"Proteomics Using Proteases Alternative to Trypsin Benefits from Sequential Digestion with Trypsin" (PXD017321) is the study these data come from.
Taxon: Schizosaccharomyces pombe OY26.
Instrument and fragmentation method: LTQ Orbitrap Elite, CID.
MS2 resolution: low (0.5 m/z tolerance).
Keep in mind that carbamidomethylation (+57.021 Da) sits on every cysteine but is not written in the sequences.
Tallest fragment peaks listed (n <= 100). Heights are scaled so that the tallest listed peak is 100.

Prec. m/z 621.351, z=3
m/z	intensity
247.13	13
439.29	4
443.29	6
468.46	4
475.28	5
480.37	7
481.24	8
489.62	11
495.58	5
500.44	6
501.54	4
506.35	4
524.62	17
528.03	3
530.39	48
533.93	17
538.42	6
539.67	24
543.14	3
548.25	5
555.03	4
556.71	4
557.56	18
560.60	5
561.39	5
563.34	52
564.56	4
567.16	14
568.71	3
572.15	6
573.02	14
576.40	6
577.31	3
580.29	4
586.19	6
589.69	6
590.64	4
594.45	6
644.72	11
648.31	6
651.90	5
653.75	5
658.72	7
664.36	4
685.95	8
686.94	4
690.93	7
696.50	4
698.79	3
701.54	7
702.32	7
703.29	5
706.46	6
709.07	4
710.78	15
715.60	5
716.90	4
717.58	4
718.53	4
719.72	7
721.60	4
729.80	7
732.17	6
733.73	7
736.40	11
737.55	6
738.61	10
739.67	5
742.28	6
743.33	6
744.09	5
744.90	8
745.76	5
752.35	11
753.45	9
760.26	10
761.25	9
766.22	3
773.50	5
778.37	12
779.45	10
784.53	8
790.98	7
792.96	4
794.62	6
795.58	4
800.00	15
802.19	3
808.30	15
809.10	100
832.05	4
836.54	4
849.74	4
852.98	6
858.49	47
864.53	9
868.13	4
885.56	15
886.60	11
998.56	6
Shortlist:
- ASSKSFQKITVKNPVVE 99%
PTMs: none
Calculated monoisotopic mass: 1861.0309 Da
Bond coverage: 9 of 16
Organism: Schizosaccharomyces pombe
Precursor neutral mass: 1861.031 Da
Order not fixed by the main ion series: A1-S3, K4-Q7, V11-K12, P14-V15
Identified fragments: 247.13 y2 | 489.62 b9++ | 557.56 y5 | 710.78 b13++ | 736.40 b7 | 737.55 b7 M+1 | 784.53 y7 | 809.10 y14++ | 858.49 b16++ | 864.53 b8 | 885.56 y8 | 998.56 y9